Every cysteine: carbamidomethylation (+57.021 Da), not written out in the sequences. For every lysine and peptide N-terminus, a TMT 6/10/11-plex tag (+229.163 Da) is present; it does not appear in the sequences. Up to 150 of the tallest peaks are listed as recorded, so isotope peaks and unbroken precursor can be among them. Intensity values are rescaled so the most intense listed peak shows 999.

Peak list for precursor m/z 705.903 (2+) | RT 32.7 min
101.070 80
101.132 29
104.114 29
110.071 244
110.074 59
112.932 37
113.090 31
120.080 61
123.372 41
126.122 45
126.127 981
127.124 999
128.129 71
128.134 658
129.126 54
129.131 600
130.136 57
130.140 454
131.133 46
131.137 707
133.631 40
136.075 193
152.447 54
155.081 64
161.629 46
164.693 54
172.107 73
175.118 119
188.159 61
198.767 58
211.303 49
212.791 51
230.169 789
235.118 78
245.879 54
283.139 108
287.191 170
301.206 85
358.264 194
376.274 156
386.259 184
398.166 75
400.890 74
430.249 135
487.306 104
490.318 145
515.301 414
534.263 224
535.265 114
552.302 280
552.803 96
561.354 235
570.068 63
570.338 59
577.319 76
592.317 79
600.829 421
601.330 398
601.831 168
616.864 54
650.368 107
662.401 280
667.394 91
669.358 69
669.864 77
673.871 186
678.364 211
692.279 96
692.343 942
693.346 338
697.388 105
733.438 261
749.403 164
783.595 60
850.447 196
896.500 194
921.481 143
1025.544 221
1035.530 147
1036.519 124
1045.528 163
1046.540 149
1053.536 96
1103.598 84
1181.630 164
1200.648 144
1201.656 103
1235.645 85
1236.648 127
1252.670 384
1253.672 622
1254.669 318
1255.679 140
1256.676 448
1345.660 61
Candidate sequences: {"GVEYATANK": "secure"}
Modified residues: only the fixed ones
Molecular formula: C57[13C]8H105N13[15N]2O19
Calculated mass: 1409.7920 Da
Share of listed intensity explained: 51%
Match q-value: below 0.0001
From protein: Thrombospondin 1 (THBS1, A0ABI7YQD1)
Observed mass: 1409.791 Da
Peak assignments: 126.122 tag reporter, 126.127 tag reporter, 127.124 tag reporter, 128.129 tag reporter, 128.134 tag reporter, 129.126 tag reporter, 129.131 tag reporter, 130.136 tag reporter, 130.140 tag reporter, 131.133 tag reporter, 131.137 tag reporter, 136.075 imm Y, 230.169 intact tag, 287.191 b1, 358.264 a2, 376.274 y1, 386.259 b2, 487.306 a3, 490.318 y2, 515.301 b3, 561.354 y3, 650.368 a4, 662.401 y4, 678.364 b4, 697.388 parent-17(2+), 733.438 y5, 749.403 b5, 850.447 b6, 896.500 y6, 921.481 b7, 1025.544 y7, 1035.530 b8

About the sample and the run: Sample: Felis catus. Conditions of this sample: material: kidney cortex. For digestion, trypsin was used. These spectra were measured on Orbitrap Fusion Lumos.